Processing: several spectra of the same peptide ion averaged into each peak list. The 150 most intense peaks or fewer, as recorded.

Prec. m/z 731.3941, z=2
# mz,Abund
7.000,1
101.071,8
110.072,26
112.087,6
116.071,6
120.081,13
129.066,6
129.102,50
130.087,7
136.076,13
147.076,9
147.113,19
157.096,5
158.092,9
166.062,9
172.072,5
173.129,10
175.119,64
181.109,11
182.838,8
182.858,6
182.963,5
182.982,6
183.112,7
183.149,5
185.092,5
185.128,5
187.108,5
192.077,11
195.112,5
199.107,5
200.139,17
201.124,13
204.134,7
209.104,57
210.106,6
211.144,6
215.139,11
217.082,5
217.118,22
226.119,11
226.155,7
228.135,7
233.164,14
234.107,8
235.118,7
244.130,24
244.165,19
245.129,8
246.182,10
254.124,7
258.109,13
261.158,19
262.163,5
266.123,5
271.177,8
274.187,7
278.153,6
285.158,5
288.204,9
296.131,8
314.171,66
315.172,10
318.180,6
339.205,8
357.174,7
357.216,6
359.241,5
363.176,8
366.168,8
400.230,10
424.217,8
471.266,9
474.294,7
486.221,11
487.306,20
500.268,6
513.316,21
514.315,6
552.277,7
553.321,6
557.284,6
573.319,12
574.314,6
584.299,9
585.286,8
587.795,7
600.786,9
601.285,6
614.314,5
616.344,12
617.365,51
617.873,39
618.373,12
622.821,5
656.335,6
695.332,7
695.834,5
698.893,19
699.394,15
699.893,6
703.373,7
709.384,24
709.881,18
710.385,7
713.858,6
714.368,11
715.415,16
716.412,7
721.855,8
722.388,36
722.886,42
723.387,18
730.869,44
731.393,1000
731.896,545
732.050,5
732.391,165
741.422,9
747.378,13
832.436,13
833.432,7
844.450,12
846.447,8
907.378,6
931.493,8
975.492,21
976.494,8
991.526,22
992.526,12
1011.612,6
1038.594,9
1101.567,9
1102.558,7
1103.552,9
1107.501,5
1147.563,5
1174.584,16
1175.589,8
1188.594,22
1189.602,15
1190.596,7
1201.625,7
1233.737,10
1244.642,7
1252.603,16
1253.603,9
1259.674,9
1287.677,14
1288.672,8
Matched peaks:
175.119	y1 +R
288.204	y2 +I
359.241	y3 +A
487.306	y4 +Q
616.344	y5 +E
715.415	y6 +V
844.450	y7 +E
991.526	y8 +F
574.314	y9++ +R
201.124	b2 +VT
471.266	b4 +NR
747.378	b6 +FE
846.447	b7 +V
975.492	b8 +E
1103.552	b9 +Q
552.277	b9++
1174.584	b10 +A
587.795	b10++
1287.677	b11 +I
158.092	y1-NH3
271.177	y2-NH3
1244.642	y10-NH3
622.821	y10-NH3++
183.112	b2-H2O
173.129	a2
1259.674	a11
722.388	precursor-H2O++
722.886	precursor-NH3++
731.393	precursor++
357.174	VEQ internal
486.221	EVEQ internal
101.071	immonium Q
112.087	immonium R-NH3
120.081	immonium F
716.412	y6 M+1
723.387	precursor-NH3++ M+1
731.896	precursor++ M+1
732.391	precursor++ M+2
976.494	b8 M+1
992.526	y8 M+1
1175.589	b10 M+1
1288.672	b11 M+1
First choice: VTNRFEVEQAIR
Probability: 0.99
Formula: C63H104N20O20
Monoisotopic mass: 1460.7736 Da

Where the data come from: This one is from Escherichia coli. Fragment ions were generated by HCD.